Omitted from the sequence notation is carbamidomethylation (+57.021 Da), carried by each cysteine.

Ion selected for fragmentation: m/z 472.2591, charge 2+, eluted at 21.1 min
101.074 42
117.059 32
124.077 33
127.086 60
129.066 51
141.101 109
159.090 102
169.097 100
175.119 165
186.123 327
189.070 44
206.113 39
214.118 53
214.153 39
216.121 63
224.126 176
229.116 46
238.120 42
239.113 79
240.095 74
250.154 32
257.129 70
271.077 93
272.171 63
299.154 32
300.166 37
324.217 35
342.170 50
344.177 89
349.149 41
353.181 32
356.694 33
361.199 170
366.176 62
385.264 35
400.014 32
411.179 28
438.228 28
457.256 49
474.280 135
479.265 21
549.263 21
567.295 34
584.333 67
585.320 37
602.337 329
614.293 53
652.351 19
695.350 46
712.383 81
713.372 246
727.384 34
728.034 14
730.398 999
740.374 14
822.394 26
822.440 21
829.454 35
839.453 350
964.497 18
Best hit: NVQQLWR (prob. 99%)
Chemical formula: C42H66N14O11; Calculated monoisotopic mass: 942.5035 Da; Precursor mass error: +0.1 ppm; Intensity explained: 53%; Cleavages seen: 6 of 6; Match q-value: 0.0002; Observed mass: 942.504 Da
Annotated peaks:
y5 730.398
y4 602.337
a2 186.123
y5-17 713.372
y2 361.199
y1 175.119
y3 474.280
immonium W 159.090
y2-17 344.177
y4-18 584.333
b2 214.118
y3-17 457.256
y4-17 585.320
y6 829.454

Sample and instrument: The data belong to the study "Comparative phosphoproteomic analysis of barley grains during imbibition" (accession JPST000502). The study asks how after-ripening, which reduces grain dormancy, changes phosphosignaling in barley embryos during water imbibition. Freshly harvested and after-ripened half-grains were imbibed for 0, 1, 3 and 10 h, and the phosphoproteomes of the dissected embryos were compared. The sample: organism: Hordeum vulgare; strain: Golden Promise; material: embryo; extract: phosphopeptide enrichment (HAMMOC, titania). Cleaved with trypsin. Instrument used: TripleTOF 5600.